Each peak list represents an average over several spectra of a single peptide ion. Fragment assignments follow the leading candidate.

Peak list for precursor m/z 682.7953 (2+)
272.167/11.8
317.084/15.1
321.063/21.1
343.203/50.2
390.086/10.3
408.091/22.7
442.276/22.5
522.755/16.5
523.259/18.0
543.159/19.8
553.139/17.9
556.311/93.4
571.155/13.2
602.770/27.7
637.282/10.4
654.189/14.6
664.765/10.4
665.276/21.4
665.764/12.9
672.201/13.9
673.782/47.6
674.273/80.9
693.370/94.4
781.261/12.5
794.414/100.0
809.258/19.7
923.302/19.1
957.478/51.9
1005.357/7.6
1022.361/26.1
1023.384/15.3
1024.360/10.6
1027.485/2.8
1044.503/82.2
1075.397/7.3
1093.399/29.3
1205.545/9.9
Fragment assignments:
272.17: y2 +PR
343.20: y3 +A
442.28: y4 +V
556.31: y5 +N
693.37: y6 +H
794.41: y7 +T
957.48: y8 +Y
1044.50: y9 +S
522.76: y9++
602.77: y10++ +C[+57.0215]
321.06: b2 +C[+57.0215]C[+57.0215]
408.09: b3 +S
571.16: b4 +Y
672.20: b5 +T
809.26: b6 +H
923.30: b7 +N
1022.36: b8 +V
1093.40: b9 +A
1027.49: y9-NH3
390.09: b3-H2O
553.14: b4-H2O
654.19: b5-H2O
1075.40: b9-H2O
543.16: a4
781.26: a6
673.78: precursor-H2O++
674.27: precursor-NH3++
523.26: y9++ isotope
ID: C[+57.0215]C[+57.0215]SYTHNVAPR 0.99
Matched intensity: 89%; Bonds covered: 9 of 10

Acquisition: Sample organism: Zea mays. Fragmented by CID.